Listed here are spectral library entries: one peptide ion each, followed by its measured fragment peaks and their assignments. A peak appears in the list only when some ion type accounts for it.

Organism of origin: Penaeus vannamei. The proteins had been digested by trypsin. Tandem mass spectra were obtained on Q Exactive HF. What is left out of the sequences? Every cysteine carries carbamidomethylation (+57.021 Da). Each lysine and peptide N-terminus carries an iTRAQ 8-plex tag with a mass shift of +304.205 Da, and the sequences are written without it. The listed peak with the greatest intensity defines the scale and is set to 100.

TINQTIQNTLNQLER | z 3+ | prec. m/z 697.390
```text
101.072; 39 [imm. Q]
102.055; 11 [imm. E]
175.119; 100 [y1]
187.144; 29 [internal-TI-CO]
197.128; 13 [internal-TI-H2O]
198.087; 11 [internal-NT-H2O]
212.104; 15 [internal-QT-H2O]
215.139; 14 [internal-TI]
216.096; 15 [internal-NT]
228.134; 16 [internal-IN]
230.112; 10 [internal-QT]
242.150; 12 [internal-IQ]
243.108; 48 [internal-NQ]
304.161; 21 [y2]
326.144; 40 [internal-NQT-H2O]
344.157; 13 [internal-NQT]
356.190; 16 [internal-INQ]
406.258; 82 [b1]
417.245; 21 [y3]
501.332; 24 [b2-H2O]
519.340; 87 [b2]
528.281; 10 [y4-NH3]
545.302; 21 [y4]
633.387; 75 [b3]
659.345; 80 [y5]
761.443; 70 [b4]
772.433; 57 [y6]
844.480; 84 [b5-H2O]
862.487; 57 [b5]
873.483; 41 [y7]
958.552; 10 [b6-NH3]
969.509; 15 [y8-H2O]
970.498; 28 [y8-NH3]
975.578; 25 [b6]
987.522; 73 [y8]
1097.577; 25 [y9-H2O]
1098.555; 60 [y9-NH3]
1115.579; 89 [y9]
1228.655; 19 [y10]
```
Estimated confidence: very strong

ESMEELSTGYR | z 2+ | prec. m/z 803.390
```text
102.054; 10 [imm. E]
112.086; 12 [imm. R-NH3]
136.076; 50 [imm. Y]
157.108; 10 [y1-H2O]
158.094; 18 [y1-NH3]
175.119; 100 [y1]
305.208; 49 [cleaved tag]
378.173; 16 [y3-NH3]
395.199; 15 [y3]
406.255; 16 [a1]
434.252; 98 [b1]
496.247; 14 [y4]
521.280; 19 [b2]
583.285; 22 [y5]
696.366; 48 [y6]
781.369; 27 [b4]
794.384; 24 [prec-H2O++]
825.407; 31 [y7]
910.409; 37 [b5]
954.438; 17 [y8]
1023.488; 13 [b6]
1085.483; 16 [y9]
1172.523; 69 [y10]
```
Estimated confidence: very strong